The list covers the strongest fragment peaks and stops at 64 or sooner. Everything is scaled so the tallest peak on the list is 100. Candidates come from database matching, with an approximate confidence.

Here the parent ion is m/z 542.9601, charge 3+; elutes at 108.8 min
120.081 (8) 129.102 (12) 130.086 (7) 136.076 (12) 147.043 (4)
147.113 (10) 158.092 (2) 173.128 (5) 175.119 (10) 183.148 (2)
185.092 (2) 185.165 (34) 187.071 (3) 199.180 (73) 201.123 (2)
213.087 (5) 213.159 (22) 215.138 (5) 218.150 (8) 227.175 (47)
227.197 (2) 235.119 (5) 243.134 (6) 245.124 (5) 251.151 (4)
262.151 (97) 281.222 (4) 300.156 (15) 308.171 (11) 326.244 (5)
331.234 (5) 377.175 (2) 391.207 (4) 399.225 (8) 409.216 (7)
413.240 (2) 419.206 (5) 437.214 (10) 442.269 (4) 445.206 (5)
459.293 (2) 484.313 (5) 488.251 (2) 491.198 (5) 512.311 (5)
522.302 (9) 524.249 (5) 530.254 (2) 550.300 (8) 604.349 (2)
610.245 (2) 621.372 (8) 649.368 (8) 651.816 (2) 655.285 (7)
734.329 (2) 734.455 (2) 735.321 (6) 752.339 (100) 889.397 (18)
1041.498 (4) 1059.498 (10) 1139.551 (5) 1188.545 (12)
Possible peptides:
1. ILVIEGLHPMFDSR, probability 99%
Mods: none | Calculated mass: 1625.8599 Da | Intensity explained: 77% | Backbone bonds with an ion: 11 of 13 | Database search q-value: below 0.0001 | Observed mass: 1625.858 Da | Stretches of unproven order: G6-L7
Fragment matches:
120.081 → immonium F
158.092 → y1-NH3
175.119 → y1
185.165 → LV-CO internal
187.071 → EG internal
199.180 → a2
213.159 → LV internal
215.138 → IE-CO internal
227.175 → b2
235.119 → HP internal
243.134 → IE internal
245.124 → y2-NH3
251.151 → LH internal
262.151 → y2
300.156 → IEG internal
308.171 → GLH internal
326.244 → b3
377.175 → y3
399.225 → VIEG internal
413.240 → IEGL internal
437.214 → EGLH internal
445.206 → y7++
491.198 → PMFD internal
524.249 → y4
530.254 → y9++
655.285 → y5
734.329 → y6-H2O
752.339 → y6
889.397 → y7
1041.498 → y9-H2O
1059.498 → y9
1188.545 → y10

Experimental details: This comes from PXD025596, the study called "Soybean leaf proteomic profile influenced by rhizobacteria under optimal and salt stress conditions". The sample was sourced from Glycine max. The sample: material: leaf; setting: growth chamber, vermiculite; time: 28 days after planting. Peptides were generated by digestion with trypsin. For these measurements the instrument was Q Exactive HF.